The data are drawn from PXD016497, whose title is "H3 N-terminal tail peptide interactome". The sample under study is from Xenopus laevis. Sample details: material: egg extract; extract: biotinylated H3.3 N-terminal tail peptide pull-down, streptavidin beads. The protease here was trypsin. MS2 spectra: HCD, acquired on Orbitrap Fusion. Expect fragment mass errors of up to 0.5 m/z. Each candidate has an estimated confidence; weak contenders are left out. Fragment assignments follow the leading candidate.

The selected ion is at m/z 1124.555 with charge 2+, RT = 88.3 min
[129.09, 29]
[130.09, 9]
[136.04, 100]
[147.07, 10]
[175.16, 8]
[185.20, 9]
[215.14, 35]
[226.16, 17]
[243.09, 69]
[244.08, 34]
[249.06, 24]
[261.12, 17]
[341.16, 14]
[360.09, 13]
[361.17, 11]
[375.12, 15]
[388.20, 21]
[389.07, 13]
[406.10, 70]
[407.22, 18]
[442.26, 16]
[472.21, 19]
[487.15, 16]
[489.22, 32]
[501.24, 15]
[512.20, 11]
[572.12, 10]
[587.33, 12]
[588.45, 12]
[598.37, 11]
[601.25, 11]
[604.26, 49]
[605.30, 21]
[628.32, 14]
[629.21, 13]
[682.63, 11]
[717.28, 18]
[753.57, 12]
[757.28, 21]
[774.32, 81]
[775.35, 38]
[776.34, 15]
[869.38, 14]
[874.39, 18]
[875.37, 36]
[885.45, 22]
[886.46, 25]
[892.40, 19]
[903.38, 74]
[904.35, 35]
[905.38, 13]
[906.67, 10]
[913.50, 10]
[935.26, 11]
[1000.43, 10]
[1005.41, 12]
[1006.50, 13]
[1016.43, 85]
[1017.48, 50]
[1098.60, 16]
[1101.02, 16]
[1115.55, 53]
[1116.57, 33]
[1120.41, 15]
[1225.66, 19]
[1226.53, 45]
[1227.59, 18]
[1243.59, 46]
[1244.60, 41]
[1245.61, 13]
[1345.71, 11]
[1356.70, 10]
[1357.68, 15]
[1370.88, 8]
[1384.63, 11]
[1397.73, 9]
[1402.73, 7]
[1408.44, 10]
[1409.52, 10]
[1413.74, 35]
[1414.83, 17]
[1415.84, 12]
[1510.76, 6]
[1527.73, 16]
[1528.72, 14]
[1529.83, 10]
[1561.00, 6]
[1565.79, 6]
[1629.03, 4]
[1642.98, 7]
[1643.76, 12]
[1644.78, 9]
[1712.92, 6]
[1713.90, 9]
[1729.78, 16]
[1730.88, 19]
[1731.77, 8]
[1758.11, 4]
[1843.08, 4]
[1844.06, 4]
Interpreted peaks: 129.09: y1-H2O, 136.04: Y immonium, 147.07: y1, 215.14: a2, 243.09: b2, 261.12: y2, 375.12: y3, 388.20: b3-H2O, 406.10: b3, 407.22: b3 isotope, 472.21: y4-NH3, 489.22: y4, 501.24: b4-H2O, 604.26: y5, 605.30: y5 isotope, 717.28: y6, 757.28: y7-NH3, 774.32: y7, 775.35: y7 isotope, 874.39: b8-H2O, 875.37: b8-NH3, 885.45: y8-H2O, 892.40: b8, 903.38: y8, 904.35: y8 isotope, 1005.41: b9, 1016.43: y9, 1017.48: y9 isotope, 1226.53: y11-NH3, 1227.59: y11-NH3 isotope, 1243.59: y11, 1244.60: y11 isotope, 1345.71: b12, 1356.70: y12, 1413.74: y13, 1414.83: y13 isotope, 1510.76: y14-NH3, 1527.73: y14, 1528.72: y14 isotope, 1712.92: y16-NH3, 1729.78: y16, 1730.88: y16 isotope, 1843.08: y17, 1844.06: y17 isotope
Peptide call: ELYLSDNGIQVIEGLDNNNK
Probability correct: 99%
PTMs: none | Theoretical neutral mass: 2247.1019 Da | Matched intensity: 64% | Bonds covered: 16 of 19 | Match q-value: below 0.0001 | Species: Xenopus laevis